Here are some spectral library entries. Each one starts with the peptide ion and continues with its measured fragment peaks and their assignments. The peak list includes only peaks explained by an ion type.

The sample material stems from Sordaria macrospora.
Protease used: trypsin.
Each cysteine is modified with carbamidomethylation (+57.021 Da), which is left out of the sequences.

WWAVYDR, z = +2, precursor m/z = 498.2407
(136.076 46) = imm. Y
(158.092 28) = y1-NH3
(159.092 595) = imm. W
(171.113 26) = internal-AV
(175.119 309) = y1
(258.123 22) = internal-WA
(273.119 36) = y2-NH3
(279.096 29) = internal-YD
(290.147 60) = y2
(345.171 189) = a2
(373.166 68) = b2
(436.184 90) = y3-NH3
(444.205 21) = b3
(453.208 163) = y3
(552.279 227) = y4
(623.315 999) = y5
(809.393 281) = y6
Chance of being right: 0.99

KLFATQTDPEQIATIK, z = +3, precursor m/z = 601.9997
(129.102 194) = y1-H2O
(130.086 56) = y1-NH3
(147.113 107) = y1
(199.107 109) = internal-PE-CO
(212.103 44) = internal-TQ-H2O
(217.081 67) = internal-TD
(227.102 155) = internal-PE
(230.114 69) = internal-TQ
(242.185 56) = b2
(260.196 47) = y2
(355.160 163) = internal-PEQ
(361.243 118) = y3
(389.254 97) = b3
(432.282 148) = y4
(460.291 120) = b4
(468.242 64) = internal-PEQI
(539.282 56) = internal-PEQIA
(543.333 152) = b5-H2O
(545.367 148) = y5
(561.339 128) = b5
(640.325 41) = internal-PEQIAT
(656.397 103) = y6-NH3
(673.423 268) = y6
(689.397 157) = b6
(784.452 32) = y7-H2O
(802.463 199) = y7
(881.501 78) = y8-H2O
(899.519 999) = y8
(905.472 389) = b8
(1115.584 28) = y10
Chance of being right: 0.99

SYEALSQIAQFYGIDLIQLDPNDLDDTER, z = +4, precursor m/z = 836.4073
(242.149 46) = internal-QI
(251.102 88) = b2
(286.139 49) = internal-GID
(327.128 18) = internal-DPN
(357.176 43) = internal-QLD
(380.145 34) = b3
(399.222 50) = internal-GIDL
(405.210 67) = y3
(433.169 29) = b4-H2O
(449.202 36) = internal-YGID
(451.178 70) = b4
(520.233 75) = y4
(546.257 17) = b5-H2O
(564.269 45) = b5
(635.260 118) = y5
(748.346 88) = y6
(761.350 21) = b7-H2O
(779.353 49) = b7
(863.372 67) = y7
(874.418 21) = b8-H2O
(892.432 63) = b8
(963.465 22) = b9
(977.406 62) = y8
(1074.467 999) = y9
(1091.523 21) = b10
(1189.495 287) = y10
(1238.598 37) = b11
(1302.577 120) = y11
(1413.607 53) = y12-NH3
(1430.619 71) = y12
Chance of being right: 0.99

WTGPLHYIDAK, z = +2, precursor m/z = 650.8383
(129.102 395) = y1-H2O
(130.086 111) = y1-NH3
(147.113 324) = y1
(159.092 597) = imm. W
(200.139 105) = y2-H2O
(218.150 999) = y2
(260.139 114) = a2
(288.134 126) = b2
(327.145 111) = b3-H2O
(333.177 167) = y3
(446.262 84) = y4
(478.762 75) = y8(2+)
(507.275 315) = y9(2+)
(529.239 112) = internal-HYID
(557.798 185) = y10(2+)
(609.325 238) = y5
(642.323 254) = parent-NH3(2+)
(739.376 69) = internal-PLHYID
(746.386 258) = y6
(855.412 84) = b7
(956.521 180) = y8
(968.492 98) = b8
(1013.541 616) = y9
(1083.531 289) = b9
(1114.592 334) = y10
Chance of being right: 0.99

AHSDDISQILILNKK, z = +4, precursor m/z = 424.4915
(129.102 153) = y1-H2O
(147.112 65) = y1
(181.108 65) = a2
(199.181 163) = internal-IL-CO
(209.104 551) = b2
(216.098 553) = internal-SQ
(227.175 143) = internal-IL
(243.145 114) = internal-NK
(275.207 89) = y2
(296.135 74) = b3
(329.182 160) = internal-ISQ
(364.756 42) = y6(2+)
(372.225 69) = y3-NH3
(389.252 170) = y3
(411.161 77) = b4
(442.265 44) = internal-ISQI
(455.152 88) = internal-HSDD
(502.334 447) = y4
(508.178 165) = b5-H2O
(526.189 999) = b5
(611.280 54) = a6
(615.420 435) = y5
(639.273 195) = b6
(728.502 485) = y6
(841.589 371) = y7
(952.610 140) = y8-NH3
(1056.670 130) = y9
Chance of being right: 0.99

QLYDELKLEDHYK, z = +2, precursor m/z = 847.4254
(129.102 239) = y1-H2O
(136.076 472) = imm. Y
(214.155 785) = a2
(224.139 303) = b2-H2O
(242.150 367) = b2
(245.076 227) = internal-DE
(279.097 206) = internal-YD
(301.129 216) = internal-HY
(310.176 500) = y2
(405.212 219) = b3
(408.139 242) = internal-YDE
(447.235 717) = y3
(502.229 270) = b4-H2O
(503.214 326) = b4-NH3
(562.260 320) = y4
(631.271 188) = b5-H2O
(632.255 240) = b5-NH3
(683.837 164) = b11-H2O(2+)
(684.329 167) = b11-NH3(2+)
(691.305 289) = y5
(726.853 303) = y11(2+)
(765.365 304) = b12-H2O(2+)
(783.395 197) = y12(2+)
(786.381 245) = y6-H2O
(804.388 711) = y6
(838.911 397) = parent-NH3(2+)
(932.485 661) = y7
(1045.567 500) = y8
(1174.610 420) = y9
(1230.590 469) = b10-NH3
(1289.635 578) = y10
(1367.642 274) = b11-NH3
(1434.689 209) = y11-H2O
(1452.709 999) = y11
Chance of being right: 0.99